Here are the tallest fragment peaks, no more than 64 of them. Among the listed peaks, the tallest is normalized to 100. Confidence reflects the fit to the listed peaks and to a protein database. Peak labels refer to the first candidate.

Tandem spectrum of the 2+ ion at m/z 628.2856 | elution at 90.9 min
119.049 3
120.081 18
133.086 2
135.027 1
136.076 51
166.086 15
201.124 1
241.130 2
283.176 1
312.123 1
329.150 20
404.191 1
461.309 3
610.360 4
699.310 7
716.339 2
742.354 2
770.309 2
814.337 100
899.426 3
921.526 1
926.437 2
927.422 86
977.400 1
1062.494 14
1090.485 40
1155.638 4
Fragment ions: y1+ +F at 166.086, y2+ +Y at 329.150, b5+ at 699.310, b6+ +D at 814.337, b7+ +I at 927.422, b8+ +Y at 1090.485, b2-NH3+ at 241.130, b3-NH3+ at 404.191, a7+ at 899.426, a8+ at 1062.494, imm F at 120.081, imm Y at 136.076
ID: TRYYDDIYF, probability 0.99
Calculated mass: 1254.5557 Da; Mass error: +0.8 ppm; Protein: E2F-associated phosphoprotein (EAPP, Q56P03); Location: 99-107; Measured neutral mass: 1254.557 Da; Residues the ladder does not order: T1-D5

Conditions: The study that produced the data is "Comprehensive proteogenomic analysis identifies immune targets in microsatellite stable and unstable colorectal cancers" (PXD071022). The sample material stems from Homo sapiens. Sample details: material: primary tumor tissue (colon); clinical group: colorectal adenocarcinoma; extract: HLA class I peptides (W6/32 immunoprecipitation). No protease was added before measurement. Instrument = Orbitrap Ascend.